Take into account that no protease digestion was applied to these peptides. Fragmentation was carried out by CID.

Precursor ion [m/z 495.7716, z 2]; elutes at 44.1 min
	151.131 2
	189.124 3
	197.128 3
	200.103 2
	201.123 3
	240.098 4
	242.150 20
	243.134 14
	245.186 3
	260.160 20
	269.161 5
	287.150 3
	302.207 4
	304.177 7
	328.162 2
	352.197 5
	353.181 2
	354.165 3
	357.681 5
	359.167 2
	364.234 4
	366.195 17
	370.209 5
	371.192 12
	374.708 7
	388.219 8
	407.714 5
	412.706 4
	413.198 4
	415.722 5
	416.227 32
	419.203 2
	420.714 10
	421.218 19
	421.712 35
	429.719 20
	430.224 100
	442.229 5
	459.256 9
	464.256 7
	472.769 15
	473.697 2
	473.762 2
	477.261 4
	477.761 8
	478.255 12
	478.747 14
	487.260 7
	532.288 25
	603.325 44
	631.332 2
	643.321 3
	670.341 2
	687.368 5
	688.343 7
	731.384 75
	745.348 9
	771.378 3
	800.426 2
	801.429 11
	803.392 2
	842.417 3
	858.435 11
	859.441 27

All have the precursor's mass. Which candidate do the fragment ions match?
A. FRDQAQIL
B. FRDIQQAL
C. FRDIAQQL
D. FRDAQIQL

The answer is FRDIAQQL, option C.

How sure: firm
Assigned peaks: b7 2+ (430.224), b6 (731.384), b5 (603.325), b7-NH3 2+ (421.712), b7 (859.441), b4 (532.288), y2-H2O (242.150), y2 (260.160), b7-H2O 2+ (421.218), b6 2+ (366.195), y2-NH3 (243.134), y3-NH3 (371.192), y4 (459.256), y3 (388.219), prec-NH3 2+ (487.260), b2 (304.177), y6 (687.368), y4-NH3 (442.229), y3-H2O (370.209), b6-NH3 2+ (357.681), b7-NH3 (842.417), b2-NH3 (287.150), y6-NH3 (670.341), b3 (419.203), internal-AQQ (328.162), internal-AQ (200.103)